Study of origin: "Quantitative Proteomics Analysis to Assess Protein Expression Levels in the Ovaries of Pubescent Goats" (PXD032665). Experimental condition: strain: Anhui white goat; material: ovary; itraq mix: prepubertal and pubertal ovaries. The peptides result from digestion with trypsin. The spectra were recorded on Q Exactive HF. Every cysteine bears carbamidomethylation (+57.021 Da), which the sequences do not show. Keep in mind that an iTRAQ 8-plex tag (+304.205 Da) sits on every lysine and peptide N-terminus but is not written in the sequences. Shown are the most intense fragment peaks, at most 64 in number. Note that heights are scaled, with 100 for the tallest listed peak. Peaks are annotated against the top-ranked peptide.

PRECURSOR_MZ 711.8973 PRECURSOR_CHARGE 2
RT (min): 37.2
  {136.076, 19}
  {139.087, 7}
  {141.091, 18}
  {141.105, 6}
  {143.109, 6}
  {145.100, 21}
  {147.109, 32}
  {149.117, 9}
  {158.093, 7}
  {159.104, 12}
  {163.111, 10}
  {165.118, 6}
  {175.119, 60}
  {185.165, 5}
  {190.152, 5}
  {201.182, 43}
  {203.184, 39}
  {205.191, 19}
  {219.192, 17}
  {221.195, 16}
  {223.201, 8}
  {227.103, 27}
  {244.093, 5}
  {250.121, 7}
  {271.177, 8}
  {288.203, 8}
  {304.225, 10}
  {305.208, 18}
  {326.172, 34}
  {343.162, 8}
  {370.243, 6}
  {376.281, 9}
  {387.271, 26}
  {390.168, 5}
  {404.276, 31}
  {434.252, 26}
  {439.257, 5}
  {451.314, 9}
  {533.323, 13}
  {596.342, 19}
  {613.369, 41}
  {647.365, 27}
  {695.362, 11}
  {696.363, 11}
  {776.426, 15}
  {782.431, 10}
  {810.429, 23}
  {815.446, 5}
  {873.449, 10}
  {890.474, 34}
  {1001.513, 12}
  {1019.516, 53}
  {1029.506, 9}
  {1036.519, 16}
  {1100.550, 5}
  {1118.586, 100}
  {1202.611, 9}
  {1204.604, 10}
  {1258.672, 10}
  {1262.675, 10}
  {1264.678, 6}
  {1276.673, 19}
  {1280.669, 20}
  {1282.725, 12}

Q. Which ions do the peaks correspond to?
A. 175.119 = y1+, 288.203 = y2+, 387.271 = y3+, 613.369 = y5+, 776.426 = y6+, 890.474 = y7+, 1019.516 = y8+, 404.276 = b1+, 533.323 = b2+, 647.365 = b3+, 810.429 = b4+, 1036.519 = b6+, 158.093 = y1-NH3+, 271.177 = y2-NH3+, 370.243 = y3-NH3+, 596.342 = y5-NH3+, 873.449 = y7-NH3+, 1001.513 = y8-H2O+, 376.281 = a1+, 782.431 = a4+, 227.103 = int(PE), 244.093 = int(EN), 326.172 = int(PEV), 390.168 = int(YPE), 439.257 = int(PEVI), 136.076 = imm. Y

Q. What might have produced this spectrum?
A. VENYPEVIR
Estimated confidence: almost certain
Alternative assignments: none close

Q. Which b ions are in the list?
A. b1, b2, b3, b4 and b6.

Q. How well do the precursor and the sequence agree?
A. -1.5 ppm, based on a calculated m/z of 711.8983.

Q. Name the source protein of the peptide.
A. Importin N-terminal domain-containing protein (A0A8C2P2P9), residues 368 to 376 (shared; other genes: 8).